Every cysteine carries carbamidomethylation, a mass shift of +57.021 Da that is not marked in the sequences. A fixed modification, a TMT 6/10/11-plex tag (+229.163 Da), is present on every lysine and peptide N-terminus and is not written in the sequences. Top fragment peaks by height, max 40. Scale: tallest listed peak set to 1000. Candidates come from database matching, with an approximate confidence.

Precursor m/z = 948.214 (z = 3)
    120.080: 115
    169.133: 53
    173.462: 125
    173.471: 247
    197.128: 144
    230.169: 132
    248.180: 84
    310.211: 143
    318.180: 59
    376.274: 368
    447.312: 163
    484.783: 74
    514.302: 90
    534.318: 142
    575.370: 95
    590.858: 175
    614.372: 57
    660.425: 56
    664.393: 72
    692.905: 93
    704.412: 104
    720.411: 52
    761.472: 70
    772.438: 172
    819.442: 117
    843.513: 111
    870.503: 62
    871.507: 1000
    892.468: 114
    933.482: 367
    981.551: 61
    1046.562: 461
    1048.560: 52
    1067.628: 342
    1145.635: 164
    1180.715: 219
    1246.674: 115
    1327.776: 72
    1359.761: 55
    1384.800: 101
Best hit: VGLDTGVPVIFGVLTVLNDEQAK
Certainty: 99%
Backbone bonds with an ion: 17 of 22; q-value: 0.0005; Species: Chaetomium thermophilum; Residues whose order the peaks leave open: V1-D4, T5-G6, P8-V9
Annotated peaks: immonium F = 120.080, internal-VP-CO = 169.133, internal-VP = 197.128, intact tag = 230.169, internal-PVI = 310.211, internal-IFG = 318.180, y1 = 376.274, y2 = 447.312, internal-PVIFG = 514.302, y3 = 575.370, b4 = 614.372, y4 = 704.412, b6 = 772.438, y5 = 819.442, a7 = 843.513, b7 = 871.507, y6 = 933.482, y7 = 1046.562, b9 = 1067.628, y8 = 1145.635, b10 = 1180.715, y9 = 1246.674, b11 = 1327.776, y10 = 1359.761, b12 = 1384.800

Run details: The sample originates from Thermochaetoides thermophila. The sample: strain: CGMCC 3.17990; material: mycelium; medium: CCM medium; time: 3 days growth; temperature: 30, 50 and 55 °C mixed in one TMT set; fraction: 16. Proteins were subjected to digestion with trypsin. Instrument and fragmentation method: Q Exactive Plus, HCD.